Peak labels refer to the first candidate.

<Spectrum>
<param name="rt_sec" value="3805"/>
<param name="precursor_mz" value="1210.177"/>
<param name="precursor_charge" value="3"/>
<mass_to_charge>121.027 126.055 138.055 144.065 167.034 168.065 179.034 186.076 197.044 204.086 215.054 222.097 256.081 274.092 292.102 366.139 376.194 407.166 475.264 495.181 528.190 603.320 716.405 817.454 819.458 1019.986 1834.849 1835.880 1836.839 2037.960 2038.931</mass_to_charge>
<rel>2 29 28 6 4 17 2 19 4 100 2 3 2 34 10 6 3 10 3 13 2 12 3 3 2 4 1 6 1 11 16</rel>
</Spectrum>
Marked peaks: 376.194: y3 +NSR | 475.264: y4 +V | 603.320: y6 +GA | 716.405: y7 +I | 817.454: y8 +T | 138.055: HexNAc fragment | 144.065: HexNAc fragment | 168.065: HexNAc-2H2O | 186.076: HexNAc-H2O | 204.086: HexNAc | 274.092: NeuAc-H2O | 292.102: NeuAc | 366.139: HexHexNAc | 528.190: Hex2HexNAc | 1019.986: Y1^2 | 1835.880: Y0
Best candidate: WTNDLGSN(HexNAc5Hex3NeuAc1)MTIGAVNSR, fairly confident
Mods: an N-glycan of composition HexNAc5Hex3NeuAc1 on N8
Monoisotopic mass: 3627.5139 Da
Protein: Avidin (AVD, P02701)
Position in protein: 34-50
Species: Gallus gallus
Precursor neutral mass: 3627.509 Da
Residues whose order the peaks leave open: W1-M9, G12-A13, N15-R17

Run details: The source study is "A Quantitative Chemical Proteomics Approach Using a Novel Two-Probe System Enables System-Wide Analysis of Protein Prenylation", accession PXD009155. Organisms in this study: Homo sapiens and Mus musculus. The proteins underwent trypsin digestion. Analysis was carried out on Q Exactive.